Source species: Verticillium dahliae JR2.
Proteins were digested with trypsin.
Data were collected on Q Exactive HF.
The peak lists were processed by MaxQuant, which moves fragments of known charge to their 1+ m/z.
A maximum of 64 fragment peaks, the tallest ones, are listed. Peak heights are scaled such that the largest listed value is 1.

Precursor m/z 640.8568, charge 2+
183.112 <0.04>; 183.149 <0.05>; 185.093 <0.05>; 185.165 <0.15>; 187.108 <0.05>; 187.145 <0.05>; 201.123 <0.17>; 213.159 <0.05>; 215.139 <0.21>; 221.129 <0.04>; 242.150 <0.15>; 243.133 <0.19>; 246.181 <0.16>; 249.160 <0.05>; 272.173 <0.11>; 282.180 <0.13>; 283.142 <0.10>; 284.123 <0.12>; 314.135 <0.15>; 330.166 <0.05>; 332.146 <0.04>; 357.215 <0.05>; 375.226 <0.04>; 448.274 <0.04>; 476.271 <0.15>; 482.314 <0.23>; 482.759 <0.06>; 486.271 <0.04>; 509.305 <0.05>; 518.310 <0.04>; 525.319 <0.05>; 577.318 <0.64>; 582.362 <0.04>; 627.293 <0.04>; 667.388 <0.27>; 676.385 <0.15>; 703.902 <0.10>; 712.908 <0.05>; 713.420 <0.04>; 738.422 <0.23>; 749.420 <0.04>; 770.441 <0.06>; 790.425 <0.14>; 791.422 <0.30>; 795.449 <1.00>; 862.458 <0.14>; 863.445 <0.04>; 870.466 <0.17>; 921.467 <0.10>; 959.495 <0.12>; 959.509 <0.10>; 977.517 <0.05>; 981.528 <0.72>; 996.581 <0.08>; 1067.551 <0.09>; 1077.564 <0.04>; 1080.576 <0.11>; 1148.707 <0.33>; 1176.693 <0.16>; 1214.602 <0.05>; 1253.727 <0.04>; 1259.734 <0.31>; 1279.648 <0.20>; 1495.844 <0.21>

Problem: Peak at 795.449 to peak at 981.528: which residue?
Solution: Gap of 186.079 observed, consistent with residue mass 186.079 for tryptophan (W).

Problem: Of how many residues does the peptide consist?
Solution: 12 residues long.

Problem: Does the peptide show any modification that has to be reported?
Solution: None.

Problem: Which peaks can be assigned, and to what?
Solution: 183.112 = b2-H2O+ | 201.123 = b2+ | 272.173 = y2+ | 282.180 = b3-H2O+ | 283.142 = int(GQP) | 482.314 = y4+ | 482.759 = y9-NH3++ | 486.271 = b4+ | 667.388 = y6+ | 738.422 = y7+ | 795.449 = y8+ | 981.528 = y9+

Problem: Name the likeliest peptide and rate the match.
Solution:
1. LSVWGAGQPLPR 99%

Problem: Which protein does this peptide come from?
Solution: Lethal giant larvae (Lgl)-like C-terminal domain-containing protein (BJF96_g6992, A0A2J8F0U5), residues 837 to 848.

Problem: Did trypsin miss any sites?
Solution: No site was missed.